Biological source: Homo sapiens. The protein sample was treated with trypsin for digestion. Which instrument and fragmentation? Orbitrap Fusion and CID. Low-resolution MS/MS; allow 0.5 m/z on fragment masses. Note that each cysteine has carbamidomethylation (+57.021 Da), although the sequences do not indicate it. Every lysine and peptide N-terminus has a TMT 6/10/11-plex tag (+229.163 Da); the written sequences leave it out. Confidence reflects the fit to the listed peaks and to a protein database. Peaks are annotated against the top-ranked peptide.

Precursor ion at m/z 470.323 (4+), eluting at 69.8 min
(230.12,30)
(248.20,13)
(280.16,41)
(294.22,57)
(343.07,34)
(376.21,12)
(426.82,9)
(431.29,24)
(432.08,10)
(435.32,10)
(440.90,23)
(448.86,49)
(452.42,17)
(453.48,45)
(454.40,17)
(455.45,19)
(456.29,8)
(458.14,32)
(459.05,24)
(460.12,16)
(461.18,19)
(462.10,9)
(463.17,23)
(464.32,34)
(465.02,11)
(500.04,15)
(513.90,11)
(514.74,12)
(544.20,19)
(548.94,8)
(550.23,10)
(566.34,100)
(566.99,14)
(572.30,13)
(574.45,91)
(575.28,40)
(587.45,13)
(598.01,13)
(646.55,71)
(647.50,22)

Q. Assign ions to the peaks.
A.
- y8++, 646.55
- b1++, 294.22
- y4++, 464.32
- b2++, 343.07
- b4++, 440.90
- y5++, 500.04
- y7++, 598.01
- b1+, 587.45
- y1+, 376.21

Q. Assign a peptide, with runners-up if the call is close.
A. KPPVAPKPK
Assignment confidence: very high

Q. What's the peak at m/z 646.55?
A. m/z 646.55 is y8++: the last 8 residues (PPVAPKPK), charge 2+.

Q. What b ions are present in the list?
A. b1, b2 and b4.

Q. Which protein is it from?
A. FYVE, RhoGEF and PH domain-containing protein 6 (FGD6, Q6ZV73), residues 9 to 17.

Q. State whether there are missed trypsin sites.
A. No.